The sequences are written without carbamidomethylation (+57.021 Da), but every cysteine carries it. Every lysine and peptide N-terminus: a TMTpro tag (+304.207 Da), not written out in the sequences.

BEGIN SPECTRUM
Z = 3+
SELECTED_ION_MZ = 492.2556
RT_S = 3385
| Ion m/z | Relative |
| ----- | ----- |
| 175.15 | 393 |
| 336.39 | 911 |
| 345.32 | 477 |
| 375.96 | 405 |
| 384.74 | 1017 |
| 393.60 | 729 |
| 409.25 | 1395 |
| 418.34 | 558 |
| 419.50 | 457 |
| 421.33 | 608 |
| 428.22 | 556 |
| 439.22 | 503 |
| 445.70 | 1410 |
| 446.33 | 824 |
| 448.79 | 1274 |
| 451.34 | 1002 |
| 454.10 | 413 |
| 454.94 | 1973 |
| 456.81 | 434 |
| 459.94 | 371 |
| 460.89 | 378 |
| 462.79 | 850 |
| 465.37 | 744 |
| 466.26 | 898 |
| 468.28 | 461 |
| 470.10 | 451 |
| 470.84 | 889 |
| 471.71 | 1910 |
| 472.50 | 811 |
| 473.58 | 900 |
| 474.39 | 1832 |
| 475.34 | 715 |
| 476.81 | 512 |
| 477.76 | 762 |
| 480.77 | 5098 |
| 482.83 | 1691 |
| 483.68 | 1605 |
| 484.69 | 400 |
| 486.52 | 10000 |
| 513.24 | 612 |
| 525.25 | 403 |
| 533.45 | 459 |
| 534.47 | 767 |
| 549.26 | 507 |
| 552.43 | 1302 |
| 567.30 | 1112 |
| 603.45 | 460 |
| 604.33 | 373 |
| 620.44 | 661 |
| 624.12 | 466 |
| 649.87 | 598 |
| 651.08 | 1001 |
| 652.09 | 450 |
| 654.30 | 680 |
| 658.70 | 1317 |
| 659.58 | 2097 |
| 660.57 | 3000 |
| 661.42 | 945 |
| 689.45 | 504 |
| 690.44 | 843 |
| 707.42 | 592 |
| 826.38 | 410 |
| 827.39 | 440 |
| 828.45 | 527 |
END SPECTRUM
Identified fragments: 175.15 [y1] | 384.74 [y7++] | 409.25 [y3] | 418.34 [b1] | 428.22 [y8++] | 445.70 [b6-H2O++] | 454.94 [b6++] | 462.79 [y9-H2O++] | 471.71 [y9++] | 486.52 [p-H2O+++] | 533.45 [b2] | 567.30 [y5] | 620.44 [b3] | 651.08 [b10++] | 654.30 [y6] | 689.45 [b4-H2O] | 690.44 [b4-NH3] | 707.42 [b4]
Likeliest peptide: LN[+0.9840]SSNSASPHR
Reliability: 98%
Molecular formula: C54[13C]7H100N18[15N]2O22
Calculated monoisotopic mass: 1473.7497 Da
Share of listed intensity explained: 39%
Bonds covered: 8 of 10
Protein's organism: Homo sapiens
Measured neutral mass: 1473.745 Da
Residues whose order the peaks leave open: A7-S8, P9-H10

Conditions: In terms of species, the sample is from Homo sapiens. Biotin labeling (500 µM, 1 h), streptavidin pulldown, on-bead trypsin digestion, TMT10plex labeling, high-pH reversed-phase fractionation into 8 fractions; nano-LC C18 on Orbitrap Fusion with multinotch SPS-MS3; Proteome Discoverer 2.4. Sample details: strain: HEK293A; material: cells; extract: streptavidin pulldown of biotinylated proteins; multiplexed conditions: Galphaq(Q209L)-TurboID, Galphaq(wild type)-TurboID, TurboID-CaaX control. The protease used was trypsin. Spectra were acquired by CID fragmentation; the instrument was Orbitrap Fusion. Expect fragment mass errors of up to 0.5 m/z.